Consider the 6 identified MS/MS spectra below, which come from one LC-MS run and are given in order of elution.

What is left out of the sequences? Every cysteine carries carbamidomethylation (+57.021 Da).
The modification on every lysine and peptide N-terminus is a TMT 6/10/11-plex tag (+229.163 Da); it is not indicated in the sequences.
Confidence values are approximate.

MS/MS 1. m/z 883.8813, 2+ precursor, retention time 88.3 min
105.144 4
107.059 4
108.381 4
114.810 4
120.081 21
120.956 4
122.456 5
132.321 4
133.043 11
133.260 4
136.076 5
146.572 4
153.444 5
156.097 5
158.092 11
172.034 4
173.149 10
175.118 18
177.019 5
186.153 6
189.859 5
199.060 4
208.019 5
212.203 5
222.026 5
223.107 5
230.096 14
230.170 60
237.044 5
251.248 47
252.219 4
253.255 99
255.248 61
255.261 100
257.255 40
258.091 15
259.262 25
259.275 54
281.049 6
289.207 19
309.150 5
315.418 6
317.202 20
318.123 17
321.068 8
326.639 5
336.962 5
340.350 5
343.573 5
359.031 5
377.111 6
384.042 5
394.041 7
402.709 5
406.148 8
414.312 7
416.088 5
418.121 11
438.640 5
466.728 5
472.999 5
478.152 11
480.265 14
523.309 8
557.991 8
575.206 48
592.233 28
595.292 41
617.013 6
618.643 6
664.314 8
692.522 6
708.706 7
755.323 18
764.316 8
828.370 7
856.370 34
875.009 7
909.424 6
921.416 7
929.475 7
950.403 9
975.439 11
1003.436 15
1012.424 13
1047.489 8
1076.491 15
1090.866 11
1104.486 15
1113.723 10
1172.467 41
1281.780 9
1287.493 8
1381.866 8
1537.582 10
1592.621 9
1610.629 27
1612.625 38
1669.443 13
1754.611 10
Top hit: SYDCTFTAPCCR
Conf.: 0.99
Alternative assignments: none
Taxon: Mytilus galloprovincialis | Neutral mass: 1765.748 Da
Ion assignments:
ion	m/z
y1+ +R	175.118
y4+ +PCC	592.233
y6+ +TA	764.316
y9+ +CTF	1172.467
y10+ +D	1287.493
b1+ +S	317.202
b2+ +Y	480.265
b3+ +D	595.292
b4+ +C	755.323
b5+ +T	856.370
b6+ +F	1003.436
b7+ +T	1104.486
y1-NH3+	158.092
y2-NH3+	318.123
y3-NH3+	478.152
y4-NH3+	575.206
a1+	289.207
a5+	828.370
a6+	975.439
a7+	1076.491
DCT internal	377.111
PCC internal	418.121
immonium F	120.081
immonium C(cam)	133.043
immonium Y	136.076
intact tag	230.170

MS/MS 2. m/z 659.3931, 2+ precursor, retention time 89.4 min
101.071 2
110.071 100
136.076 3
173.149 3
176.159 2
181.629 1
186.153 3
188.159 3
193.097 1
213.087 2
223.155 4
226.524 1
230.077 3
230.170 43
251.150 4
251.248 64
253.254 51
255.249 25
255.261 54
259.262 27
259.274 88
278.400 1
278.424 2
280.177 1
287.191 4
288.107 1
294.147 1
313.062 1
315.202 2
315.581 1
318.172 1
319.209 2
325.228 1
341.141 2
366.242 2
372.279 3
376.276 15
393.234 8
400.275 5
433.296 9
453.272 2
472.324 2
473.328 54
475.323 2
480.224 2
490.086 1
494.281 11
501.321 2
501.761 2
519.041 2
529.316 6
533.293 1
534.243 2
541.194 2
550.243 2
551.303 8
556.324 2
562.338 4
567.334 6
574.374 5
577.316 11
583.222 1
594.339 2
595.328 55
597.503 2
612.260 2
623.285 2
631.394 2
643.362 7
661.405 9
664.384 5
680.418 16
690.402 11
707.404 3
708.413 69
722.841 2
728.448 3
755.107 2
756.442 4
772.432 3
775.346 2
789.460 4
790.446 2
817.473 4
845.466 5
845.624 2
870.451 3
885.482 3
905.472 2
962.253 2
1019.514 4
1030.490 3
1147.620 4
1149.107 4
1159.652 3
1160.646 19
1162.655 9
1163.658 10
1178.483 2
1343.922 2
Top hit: GLENIEGK
Conf.: 0.90
Alternative assignments: none
Taxon: Mytilus galloprovincialis | Neutral mass: 1316.772 Da
Ion assignments:
ion	m/z
y1+ +K	376.276
y2+ +G	433.296
y3+ +E	562.338
y5+ +NI	789.460
b1+ +G	287.191
b2+ +L	400.275
b3+ +E	529.316
b4+ +N	643.362
b5+ +I	756.442
b6+ +E	885.482
y5-NH3+	772.432
a2+	372.279
a3+	501.321
a5+	728.448
intact tag	230.170
Probably mixed in: YTTLHLNDESTPK (3+), giving y2+ 473.328, b2+ 494.281, y3+ 574.374, b3+ 595.328, y4+ 661.405, b4+ 708.413, y5+ 790.446, b5+ 845.466, y6+ 905.472, y7+ 1019.514

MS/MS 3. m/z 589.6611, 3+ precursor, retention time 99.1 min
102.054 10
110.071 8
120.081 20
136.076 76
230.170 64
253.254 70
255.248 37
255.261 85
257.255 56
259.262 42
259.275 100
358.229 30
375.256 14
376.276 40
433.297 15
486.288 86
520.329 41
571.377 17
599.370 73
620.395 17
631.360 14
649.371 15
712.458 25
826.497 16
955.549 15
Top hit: QQIINEYESGK
Conf.: 0.99
Alternative assignments: none
Taxon: Mytilus galloprovincialis | Neutral mass: 1765.961 Da
Ion assignments:
ion	m/z
y1+ +K	376.276
y2+ +G	433.297
y3+ +S	520.329
y4+ +E	649.371
b1+ +Q	358.229
b2+ +Q	486.288
b3+ +I	599.370
b4+ +I	712.458
b5+ +N	826.497
b6+ +E	955.549
y4-H2O+	631.360
a3+	571.377
immonium E	102.054
immonium Y	136.076
intact tag	230.170

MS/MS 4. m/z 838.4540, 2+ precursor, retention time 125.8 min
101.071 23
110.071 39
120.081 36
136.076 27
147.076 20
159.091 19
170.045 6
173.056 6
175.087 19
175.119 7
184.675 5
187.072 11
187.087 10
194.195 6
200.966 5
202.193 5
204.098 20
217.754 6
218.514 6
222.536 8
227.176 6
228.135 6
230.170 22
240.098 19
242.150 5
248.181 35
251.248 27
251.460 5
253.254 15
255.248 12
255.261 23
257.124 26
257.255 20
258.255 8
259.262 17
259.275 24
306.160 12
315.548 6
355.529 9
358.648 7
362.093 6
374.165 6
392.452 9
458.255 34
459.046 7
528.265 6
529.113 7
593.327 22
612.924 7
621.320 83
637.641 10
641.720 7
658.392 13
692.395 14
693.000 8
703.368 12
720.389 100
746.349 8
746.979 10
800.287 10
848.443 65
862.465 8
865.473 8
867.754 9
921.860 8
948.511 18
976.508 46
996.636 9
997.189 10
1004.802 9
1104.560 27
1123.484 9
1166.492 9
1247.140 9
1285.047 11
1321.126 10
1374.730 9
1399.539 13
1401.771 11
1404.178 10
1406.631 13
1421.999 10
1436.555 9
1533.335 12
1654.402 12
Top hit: NNYVQQQLLAAGQ
Conf.: 0.99
Alternative assignments: none
Taxon: Mytilus galloprovincialis | Neutral mass: 1674.893 Da
Ion assignments:
ion	m/z
y1+ +Q	147.076
y2+ +G	204.098
b2+ +NN	458.255
b3+ +Y	621.320
b4+ +V	720.389
b5+ +Q	848.443
b6+ +Q	976.508
b7+ +Q	1104.560
b10+ +LLA	1401.771
y2-NH3+	187.072
y3-H2O+	257.124
b4-NH3+	703.368
a3+	593.327
a4+	692.395
a6+	948.511
immonium Q	101.071
immonium Y	136.076
intact tag	230.170

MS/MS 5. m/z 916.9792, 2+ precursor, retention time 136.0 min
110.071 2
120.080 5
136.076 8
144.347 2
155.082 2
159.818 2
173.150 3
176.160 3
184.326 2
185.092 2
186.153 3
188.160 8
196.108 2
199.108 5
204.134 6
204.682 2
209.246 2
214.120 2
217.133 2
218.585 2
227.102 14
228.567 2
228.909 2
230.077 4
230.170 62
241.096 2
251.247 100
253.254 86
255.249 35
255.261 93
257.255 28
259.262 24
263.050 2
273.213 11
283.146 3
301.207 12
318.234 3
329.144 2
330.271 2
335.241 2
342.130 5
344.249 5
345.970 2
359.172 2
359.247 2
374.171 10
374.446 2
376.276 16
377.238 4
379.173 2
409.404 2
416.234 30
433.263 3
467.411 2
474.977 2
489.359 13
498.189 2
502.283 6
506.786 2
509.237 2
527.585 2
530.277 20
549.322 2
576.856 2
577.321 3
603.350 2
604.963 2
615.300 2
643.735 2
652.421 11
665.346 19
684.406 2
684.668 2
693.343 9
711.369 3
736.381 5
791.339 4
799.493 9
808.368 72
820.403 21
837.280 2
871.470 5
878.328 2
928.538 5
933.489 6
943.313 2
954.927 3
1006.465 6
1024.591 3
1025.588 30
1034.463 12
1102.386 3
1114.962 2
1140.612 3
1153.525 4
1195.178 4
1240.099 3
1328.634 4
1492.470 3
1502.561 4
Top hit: ADNYDPEFYLK
Conf.: 0.99
Alternative assignments: none
Taxon: Mytilus galloprovincialis | Neutral mass: 1831.944 Da
Ion assignments:
ion	m/z
y1+ +K	376.276
y2+ +L	489.359
y3+ +Y	652.421
y4+ +F	799.493
y5+ +E	928.538
y6+ +P	1025.588
y7+ +D	1140.612
b1+ +A	301.207
b2+ +D	416.234
b3+ +N	530.277
b4+ +Y	693.343
b5+ +D	808.368
b7+ +PE	1034.463
y1-NH3+	359.247
b5-NH3+	791.339
a1+	273.213
a3+	502.283
a4+	665.346
a7+	1006.465
DPE internal	342.130
PEF internal	374.171
immonium F	120.080
immonium Y	136.076
intact tag	230.170

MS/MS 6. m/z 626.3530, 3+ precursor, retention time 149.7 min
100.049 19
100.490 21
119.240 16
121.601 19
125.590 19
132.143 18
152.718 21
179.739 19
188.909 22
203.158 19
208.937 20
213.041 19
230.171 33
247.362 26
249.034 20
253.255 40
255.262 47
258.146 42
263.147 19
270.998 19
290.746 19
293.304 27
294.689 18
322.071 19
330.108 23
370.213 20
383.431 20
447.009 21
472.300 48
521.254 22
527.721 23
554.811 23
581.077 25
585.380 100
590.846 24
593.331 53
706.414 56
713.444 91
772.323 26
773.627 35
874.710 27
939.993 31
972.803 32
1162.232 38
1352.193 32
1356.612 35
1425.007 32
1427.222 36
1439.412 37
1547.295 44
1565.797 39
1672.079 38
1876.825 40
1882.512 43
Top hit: ELLQISEEIGCK
Conf.: 0.90
Alternative assignments: none
Taxon: Mytilus galloprovincialis | Neutral mass: 1876.037 Da
Ion assignments:
ion	m/z
y3+ +GCK	593.331
y4+ +I	706.414
b2+ +EL	472.300
b3+ +L	585.380
b4+ +Q	713.444
intact tag	230.171

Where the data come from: Derived from Mytilus galloprovincialis. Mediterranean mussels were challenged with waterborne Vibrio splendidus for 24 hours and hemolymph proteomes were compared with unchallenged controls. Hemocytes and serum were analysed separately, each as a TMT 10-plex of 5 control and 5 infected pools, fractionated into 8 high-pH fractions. Sample conditions: run type: fraction series; material: hemocytes; tmt mix: 5 control and 5 Vibrio splendidus infected pools; fraction: high pH fraction 4. The sample was digested using trypsin. Recorded on LTQ Orbitrap Elite.